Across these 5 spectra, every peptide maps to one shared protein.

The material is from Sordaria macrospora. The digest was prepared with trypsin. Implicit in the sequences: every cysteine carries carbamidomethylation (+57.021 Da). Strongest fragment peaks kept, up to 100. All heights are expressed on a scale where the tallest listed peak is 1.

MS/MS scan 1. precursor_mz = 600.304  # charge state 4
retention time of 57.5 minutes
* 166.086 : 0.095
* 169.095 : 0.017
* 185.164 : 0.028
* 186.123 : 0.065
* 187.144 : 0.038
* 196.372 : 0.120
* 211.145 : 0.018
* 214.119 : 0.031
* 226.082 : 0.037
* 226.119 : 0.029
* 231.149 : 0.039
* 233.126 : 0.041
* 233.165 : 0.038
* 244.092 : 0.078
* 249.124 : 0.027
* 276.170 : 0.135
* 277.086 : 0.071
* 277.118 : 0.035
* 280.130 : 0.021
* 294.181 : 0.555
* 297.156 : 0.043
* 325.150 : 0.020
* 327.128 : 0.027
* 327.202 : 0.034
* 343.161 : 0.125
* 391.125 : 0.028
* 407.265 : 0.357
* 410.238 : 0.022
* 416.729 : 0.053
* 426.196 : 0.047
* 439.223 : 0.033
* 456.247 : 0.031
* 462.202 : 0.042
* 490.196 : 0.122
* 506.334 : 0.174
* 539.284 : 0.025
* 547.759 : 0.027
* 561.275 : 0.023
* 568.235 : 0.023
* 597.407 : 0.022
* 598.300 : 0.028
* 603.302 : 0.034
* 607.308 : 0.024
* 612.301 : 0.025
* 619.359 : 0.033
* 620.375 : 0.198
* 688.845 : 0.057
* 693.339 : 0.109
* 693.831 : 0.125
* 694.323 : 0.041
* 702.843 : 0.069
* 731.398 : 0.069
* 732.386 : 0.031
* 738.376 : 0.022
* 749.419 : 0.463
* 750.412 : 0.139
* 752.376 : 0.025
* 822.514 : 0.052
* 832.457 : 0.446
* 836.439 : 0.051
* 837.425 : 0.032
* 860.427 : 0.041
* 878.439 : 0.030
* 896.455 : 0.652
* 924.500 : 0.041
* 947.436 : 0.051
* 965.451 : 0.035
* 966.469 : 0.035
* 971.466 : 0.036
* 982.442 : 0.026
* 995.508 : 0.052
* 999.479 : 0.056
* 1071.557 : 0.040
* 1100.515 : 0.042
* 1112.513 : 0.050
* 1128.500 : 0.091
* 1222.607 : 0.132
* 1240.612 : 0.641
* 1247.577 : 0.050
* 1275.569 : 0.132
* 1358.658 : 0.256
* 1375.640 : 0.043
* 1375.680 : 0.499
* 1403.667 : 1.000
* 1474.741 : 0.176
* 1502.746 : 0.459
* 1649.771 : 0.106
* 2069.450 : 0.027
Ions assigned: 186.123 = internal NV-CO, 214.119 = internal NV, 226.082 = internal EN-H2O, 244.092 = internal EN, 249.124 = internal FE-CO, 276.170 = b2, 277.086 = internal M[Oxidation]E, 277.118 = internal FE, 294.181 = y2, 325.150 = internal ENV-H2O, 327.202 = internal NVL, 343.161 = internal ENV, 391.125 = internal M[Oxidation]EN, 407.265 = y3, 456.247 = internal ENVL, 490.196 = internal VM[Oxidation]EN, 506.334 = y4, 561.275 = internal EFQR, 568.235 = internal PYGSY, 612.301 = b10-NH3++, 620.375 = y5, 693.339 = b11-H2O++, 693.831 = b11-NH3++, 731.398 = y6-H2O, 732.386 = y6-NH3, 749.419 = y6, 832.457 = y7-CH4SO, 836.439 = b6, 878.439 = y7-H2O, 896.455 = y7, 995.508 = y8, 1222.607 = b10-H2O, 1240.612 = b10, 1375.680 = a11, 1403.667 = b11, 1474.741 = a12, 1502.746 = b12, 1649.771 = b13
Ranking:
1) KFEFQRPYGSYVM[Oxidation]ENVLFK (confident, 99%)

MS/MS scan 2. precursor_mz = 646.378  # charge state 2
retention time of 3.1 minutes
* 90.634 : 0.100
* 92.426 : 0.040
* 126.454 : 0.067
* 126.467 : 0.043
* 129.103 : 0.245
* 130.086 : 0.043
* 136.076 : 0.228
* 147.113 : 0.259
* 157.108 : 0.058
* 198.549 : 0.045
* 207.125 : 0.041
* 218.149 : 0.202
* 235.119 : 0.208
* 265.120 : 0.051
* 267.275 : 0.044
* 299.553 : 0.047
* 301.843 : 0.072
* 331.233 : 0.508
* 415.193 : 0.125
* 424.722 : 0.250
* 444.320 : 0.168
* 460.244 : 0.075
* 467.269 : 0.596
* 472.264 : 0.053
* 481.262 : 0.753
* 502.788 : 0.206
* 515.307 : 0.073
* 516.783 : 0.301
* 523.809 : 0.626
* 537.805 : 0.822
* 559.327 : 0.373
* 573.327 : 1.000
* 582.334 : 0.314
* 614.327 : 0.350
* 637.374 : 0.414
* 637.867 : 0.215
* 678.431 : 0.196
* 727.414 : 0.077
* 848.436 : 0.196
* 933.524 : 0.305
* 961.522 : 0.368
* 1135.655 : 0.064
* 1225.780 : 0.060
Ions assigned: 129.103 = y1-H2O, 130.086 = y1-NH3, 147.113 = y1, 207.125 = internal PH-CO, 218.149 = y2, 235.119 = internal PH, 331.233 = y3, 415.193 = b3, 424.722 = b7++, 444.320 = y4, 472.264 = b8-H2O++, 481.262 = b8++, 537.805 = b9++, 559.327 = y10-H2O++, 573.327 = b10++, 614.327 = b5, 637.374 = parent-H2O++, 637.867 = parent-NH3++, 678.431 = y6, 848.436 = b7, 933.524 = a8, 961.522 = b8, 1135.655 = y10
Ranking:
1) REEAKPHILAK (confident, 99%)

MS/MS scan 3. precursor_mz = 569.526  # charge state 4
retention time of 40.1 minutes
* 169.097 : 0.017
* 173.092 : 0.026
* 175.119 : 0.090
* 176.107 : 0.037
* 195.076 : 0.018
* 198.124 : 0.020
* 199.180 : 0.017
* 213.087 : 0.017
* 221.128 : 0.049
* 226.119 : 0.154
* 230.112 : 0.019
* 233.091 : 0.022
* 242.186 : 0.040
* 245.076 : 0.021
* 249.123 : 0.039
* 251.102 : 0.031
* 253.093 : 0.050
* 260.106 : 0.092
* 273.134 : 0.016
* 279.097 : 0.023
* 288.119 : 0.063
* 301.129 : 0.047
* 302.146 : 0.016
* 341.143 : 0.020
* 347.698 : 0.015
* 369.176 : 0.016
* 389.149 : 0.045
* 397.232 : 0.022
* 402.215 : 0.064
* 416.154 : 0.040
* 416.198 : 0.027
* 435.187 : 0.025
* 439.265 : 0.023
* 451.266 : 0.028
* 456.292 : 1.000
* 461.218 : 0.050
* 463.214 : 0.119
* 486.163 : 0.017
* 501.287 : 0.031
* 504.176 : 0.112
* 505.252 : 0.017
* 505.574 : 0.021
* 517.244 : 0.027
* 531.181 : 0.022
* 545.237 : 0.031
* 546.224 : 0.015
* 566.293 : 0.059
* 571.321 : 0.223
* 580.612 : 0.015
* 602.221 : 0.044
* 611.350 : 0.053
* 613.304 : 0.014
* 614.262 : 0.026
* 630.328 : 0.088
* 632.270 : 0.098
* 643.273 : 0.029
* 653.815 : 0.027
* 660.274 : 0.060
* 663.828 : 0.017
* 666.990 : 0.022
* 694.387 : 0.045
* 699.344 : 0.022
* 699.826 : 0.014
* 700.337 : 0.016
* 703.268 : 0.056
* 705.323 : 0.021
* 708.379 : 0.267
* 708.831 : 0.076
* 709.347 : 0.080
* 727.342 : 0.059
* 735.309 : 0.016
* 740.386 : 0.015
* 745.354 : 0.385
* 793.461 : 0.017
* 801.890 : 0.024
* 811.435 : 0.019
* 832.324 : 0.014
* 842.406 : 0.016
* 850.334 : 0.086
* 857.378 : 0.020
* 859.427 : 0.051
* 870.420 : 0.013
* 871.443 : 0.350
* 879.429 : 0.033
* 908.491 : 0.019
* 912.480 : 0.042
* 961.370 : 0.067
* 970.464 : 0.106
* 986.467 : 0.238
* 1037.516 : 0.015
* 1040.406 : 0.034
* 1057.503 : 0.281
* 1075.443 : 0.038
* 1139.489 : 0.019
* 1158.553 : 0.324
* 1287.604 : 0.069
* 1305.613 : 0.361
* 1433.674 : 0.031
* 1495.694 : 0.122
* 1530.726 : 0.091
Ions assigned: 169.097 = internal PA, 173.092 = internal TA, 175.119 = y1, 198.124 = internal PQ-CO, 213.087 = internal DP, 221.128 = internal FT-CO, 226.119 = internal PQ, 242.186 = b2, 245.076 = internal ED, 249.123 = internal FT, 251.102 = internal DY-CO, 253.093 = internal HD, 260.106 = internal CV, 273.134 = internal YH-CO, 279.097 = internal DY, 288.119 = internal TAD, 301.129 = internal YH, 341.143 = internal DPQ, 389.149 = internal CVE, 402.215 = b3, 416.154 = internal DYH, 435.187 = internal FTAD, 439.265 = y4-NH3, 456.292 = y4, 501.287 = b4, 504.176 = internal CVED, 517.244 = internal KCVE, 531.181 = internal DYHD, 571.321 = y5, 613.304 = b5-NH3, 630.328 = b5, 708.379 = y6, 708.831 = y12-NH3++, 727.342 = b6-H2O, 745.354 = b6, 842.406 = b7, 871.443 = y7, 970.464 = b8, 986.467 = y8, 1057.503 = y9, 1158.553 = y10, 1287.604 = y11-H2O, 1305.613 = y11, 1433.674 = y12, 1530.726 = y13
Ranking:
1) IKCVEDPQFTADYHDPALR (confident, 99%)

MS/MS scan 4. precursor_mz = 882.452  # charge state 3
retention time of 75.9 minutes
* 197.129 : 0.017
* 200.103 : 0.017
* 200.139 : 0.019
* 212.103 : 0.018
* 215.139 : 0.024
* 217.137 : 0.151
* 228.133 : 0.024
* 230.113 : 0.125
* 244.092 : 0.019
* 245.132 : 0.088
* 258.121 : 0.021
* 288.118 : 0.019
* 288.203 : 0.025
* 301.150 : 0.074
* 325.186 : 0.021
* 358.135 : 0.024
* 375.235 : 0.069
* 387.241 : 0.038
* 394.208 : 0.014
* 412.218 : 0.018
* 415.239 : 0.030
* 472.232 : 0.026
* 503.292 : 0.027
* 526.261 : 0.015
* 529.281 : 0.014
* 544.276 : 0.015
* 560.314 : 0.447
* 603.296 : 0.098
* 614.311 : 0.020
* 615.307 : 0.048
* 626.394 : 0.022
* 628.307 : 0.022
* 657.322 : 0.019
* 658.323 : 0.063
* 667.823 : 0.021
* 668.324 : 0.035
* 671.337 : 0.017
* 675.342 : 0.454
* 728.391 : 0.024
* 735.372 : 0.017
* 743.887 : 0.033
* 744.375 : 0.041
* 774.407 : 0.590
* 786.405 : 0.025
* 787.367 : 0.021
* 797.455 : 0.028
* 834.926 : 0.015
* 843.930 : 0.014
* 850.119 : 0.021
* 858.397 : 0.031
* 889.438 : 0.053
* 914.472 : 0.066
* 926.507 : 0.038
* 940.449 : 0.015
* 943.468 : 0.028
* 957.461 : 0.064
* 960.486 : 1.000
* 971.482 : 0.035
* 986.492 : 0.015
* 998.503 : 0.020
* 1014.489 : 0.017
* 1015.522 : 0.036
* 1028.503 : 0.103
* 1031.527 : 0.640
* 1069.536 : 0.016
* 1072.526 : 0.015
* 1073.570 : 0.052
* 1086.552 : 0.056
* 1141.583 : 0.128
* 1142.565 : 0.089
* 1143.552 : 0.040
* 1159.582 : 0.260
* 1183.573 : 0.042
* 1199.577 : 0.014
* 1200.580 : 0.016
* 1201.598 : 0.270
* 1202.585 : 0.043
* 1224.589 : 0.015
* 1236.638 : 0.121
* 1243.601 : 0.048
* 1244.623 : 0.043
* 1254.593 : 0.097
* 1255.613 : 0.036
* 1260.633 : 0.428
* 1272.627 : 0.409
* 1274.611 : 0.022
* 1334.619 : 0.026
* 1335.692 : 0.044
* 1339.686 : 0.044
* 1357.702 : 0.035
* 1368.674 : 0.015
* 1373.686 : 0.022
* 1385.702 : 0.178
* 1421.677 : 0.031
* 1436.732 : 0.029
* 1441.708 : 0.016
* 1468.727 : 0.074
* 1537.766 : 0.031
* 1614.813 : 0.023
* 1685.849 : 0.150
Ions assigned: 197.129 = internal IT-H2O, 200.103 = internal QA, 200.139 = internal LN-CO, 212.103 = internal QT-H2O, 215.139 = internal IT, 217.137 = a2, 228.133 = internal LN, 230.113 = internal QT, 244.092 = internal NE, 245.132 = b2, 258.121 = internal AW, 288.118 = internal TAD, 288.203 = y2, 301.150 = internal QTA, 375.235 = y3, 387.241 = a4, 415.239 = b4, 472.232 = y8-NH3++, 503.292 = y4, 529.281 = b5, 560.314 = y5, 628.307 = b12-NH3++, 657.322 = y6-H2O, 658.323 = b6, 675.342 = y6, 735.372 = b14-NH3++, 743.887 = b14++, 774.407 = y7, 834.926 = b16-NH3++, 914.472 = b8, 943.468 = y8-NH3, 960.486 = y8, 998.503 = b9-NH3, 1014.489 = y9-NH3, 1015.522 = b9, 1031.527 = y9, 1069.536 = b10-NH3, 1086.552 = b10, 1141.583 = y10-H2O, 1142.565 = y10-NH3, 1159.582 = y10, 1183.573 = b11-H2O, 1201.598 = b11, 1243.601 = y11-NH3, 1244.623 = a12, 1260.633 = y11, 1272.627 = b12, 1368.674 = b13-NH3, 1385.702 = b13, 1468.727 = b14-H2O, 1614.813 = b15, 1685.849 = b16
Ranking:
1) MLGLNEKQTADAITQAWVDGQSLR (confident, 99%)

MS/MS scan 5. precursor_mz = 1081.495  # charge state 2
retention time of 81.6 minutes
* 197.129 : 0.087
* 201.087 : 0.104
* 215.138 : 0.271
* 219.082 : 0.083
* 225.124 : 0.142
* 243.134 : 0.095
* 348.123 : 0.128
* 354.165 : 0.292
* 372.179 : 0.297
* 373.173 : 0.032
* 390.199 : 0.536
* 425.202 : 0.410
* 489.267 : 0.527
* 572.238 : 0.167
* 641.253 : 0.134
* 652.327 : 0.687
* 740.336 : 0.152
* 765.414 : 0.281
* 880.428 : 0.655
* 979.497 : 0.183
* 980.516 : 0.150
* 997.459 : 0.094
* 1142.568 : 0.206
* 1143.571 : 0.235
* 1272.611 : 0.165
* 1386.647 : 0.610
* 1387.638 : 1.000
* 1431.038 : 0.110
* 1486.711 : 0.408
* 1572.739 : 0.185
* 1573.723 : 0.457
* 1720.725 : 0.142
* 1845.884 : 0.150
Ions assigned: 201.087 = internal EA, 215.138 = a2, 225.124 = b2-H2O, 243.134 = b2, 348.123 = internal EAM[Oxidation], 354.165 = b3-H2O, 372.179 = b3, 373.173 = y3-NH3, 390.199 = y3, 425.202 = b4-H2O, 489.267 = y4, 572.238 = b5-H2O, 652.327 = y5, 765.414 = y6, 880.428 = y7, 979.497 = y8, 1142.568 = y9, 1143.571 = y9 13C, 1386.647 = y11, 1572.739 = y13
Ranking:
1) ELEAM[Oxidation]SVDEYVDLYVNEK (confident, 99%)

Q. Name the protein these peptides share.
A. 2-methylcitrate dehydratase (SMACR_01359, A0A8S8ZW27).

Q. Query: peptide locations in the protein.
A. MLGLNEKQTADAITQAWVDGQSLR (259-282), KFEFQRPYGSYVMENVLFK (339-357), IKCVEDPQFTADYHDPALR (459-477), REEAKPHILAK (508-518), ELEAMSVDEYVDLYVNEK (544-561).

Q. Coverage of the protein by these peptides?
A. They cover 91 of 566 residues (16%).